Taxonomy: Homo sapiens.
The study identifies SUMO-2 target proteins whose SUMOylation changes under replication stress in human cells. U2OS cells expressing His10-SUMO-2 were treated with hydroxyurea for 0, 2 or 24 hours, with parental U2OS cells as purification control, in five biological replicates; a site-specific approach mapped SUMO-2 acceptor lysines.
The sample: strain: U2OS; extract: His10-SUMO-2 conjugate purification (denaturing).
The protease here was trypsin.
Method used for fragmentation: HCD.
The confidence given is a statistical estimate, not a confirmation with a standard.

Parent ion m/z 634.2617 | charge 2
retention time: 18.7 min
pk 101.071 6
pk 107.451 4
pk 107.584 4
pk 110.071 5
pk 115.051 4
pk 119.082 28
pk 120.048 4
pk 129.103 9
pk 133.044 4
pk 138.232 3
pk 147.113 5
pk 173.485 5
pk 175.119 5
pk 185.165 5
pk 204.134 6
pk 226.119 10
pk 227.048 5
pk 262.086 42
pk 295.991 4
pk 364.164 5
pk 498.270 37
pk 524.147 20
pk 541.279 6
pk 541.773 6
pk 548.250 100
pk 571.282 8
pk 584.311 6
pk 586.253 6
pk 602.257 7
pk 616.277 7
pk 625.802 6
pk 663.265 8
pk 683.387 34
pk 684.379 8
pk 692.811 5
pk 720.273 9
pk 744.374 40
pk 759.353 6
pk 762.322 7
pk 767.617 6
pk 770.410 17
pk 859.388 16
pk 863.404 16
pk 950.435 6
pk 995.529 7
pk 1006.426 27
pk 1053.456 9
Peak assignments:
ion	m/z
y1 +K	147.113
y2 +G	204.134
y3 +C[Carbamidomethyl]	364.164
y5 +PS	548.250
y7 +PV	744.374
y8 +D	859.388
y9 +M[Oxidation]	1006.426
b2 +TC[Carbamidomethyl]	262.086
b4 +M[Oxidation]D	524.147
b6 +PV	720.273
y1-H2O	129.103
p-CH4SO²⁺	602.257
Imm-C(cam)	133.044
Possible sequences:
#1 TC[Carbamidomethyl]M[Oxidation]DPVPSC[Carbamidomethyl]GK | firm
Mods: carbamidomethylation on C2, oxidation on M3 and carbamidomethylation on C9
Formula: C49H82N14O19S3
Calculated mass: 1266.5043 Da
Mass error: +3.6 ppm
Share of listed intensity explained: 49%
Bond coverage: 7 of 10
Taxon: Homo sapiens
Neutral mass: 1266.509 Da
Order not shown by the fragments: T1-C2, P5-V6, P7-S8